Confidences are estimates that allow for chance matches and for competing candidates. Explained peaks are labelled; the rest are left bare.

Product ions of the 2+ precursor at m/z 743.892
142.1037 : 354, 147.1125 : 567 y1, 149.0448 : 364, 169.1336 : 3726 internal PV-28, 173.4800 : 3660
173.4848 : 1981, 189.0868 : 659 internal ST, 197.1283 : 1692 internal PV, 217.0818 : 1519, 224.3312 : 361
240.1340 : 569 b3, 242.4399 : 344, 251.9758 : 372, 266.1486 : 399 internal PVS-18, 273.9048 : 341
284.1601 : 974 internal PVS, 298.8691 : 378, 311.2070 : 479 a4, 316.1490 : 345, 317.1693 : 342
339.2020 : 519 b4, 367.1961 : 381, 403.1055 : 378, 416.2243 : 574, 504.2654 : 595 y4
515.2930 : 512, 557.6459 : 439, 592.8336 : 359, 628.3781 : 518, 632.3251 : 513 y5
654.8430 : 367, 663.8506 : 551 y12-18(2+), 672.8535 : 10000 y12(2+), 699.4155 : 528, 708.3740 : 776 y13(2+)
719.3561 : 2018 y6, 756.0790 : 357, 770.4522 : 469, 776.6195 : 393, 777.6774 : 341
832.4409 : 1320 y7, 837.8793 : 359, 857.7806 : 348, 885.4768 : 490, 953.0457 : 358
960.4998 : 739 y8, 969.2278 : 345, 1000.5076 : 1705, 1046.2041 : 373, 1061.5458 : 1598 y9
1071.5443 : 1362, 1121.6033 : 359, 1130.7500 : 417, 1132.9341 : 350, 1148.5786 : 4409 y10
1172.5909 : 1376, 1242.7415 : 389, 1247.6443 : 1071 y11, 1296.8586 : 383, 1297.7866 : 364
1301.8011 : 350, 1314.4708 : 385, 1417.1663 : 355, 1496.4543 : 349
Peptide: AAPVSTQLSQDELK
Estimated confidence: 99%
Elemental formula: C63H107N17O24
Monoisotopic mass: 1485.7675 Da
Share of listed intensity explained: 56%
Backbone bonds with an ion: 11 of 13
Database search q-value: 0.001
Protein: ribose-5-phosphate isomerase (CHLRE_03g187450v5, A8IRQ1)
Location: 24-37
Termini: one end was not made by the enzyme
Residues whose order the peaks leave open: D11-L13

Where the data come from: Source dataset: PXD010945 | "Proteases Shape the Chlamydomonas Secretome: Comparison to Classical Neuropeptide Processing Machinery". Origin (species): Chlamydomonas reinhardtii. Recorded for this sample: material: soluble secretome of mating gametes; extract: SDS-PAGE gel slice, tryptic digest. The proteins had been digested by trypsin. The measurements used Orbitrap Fusion as the mass spectrometer and HCD for fragmentation.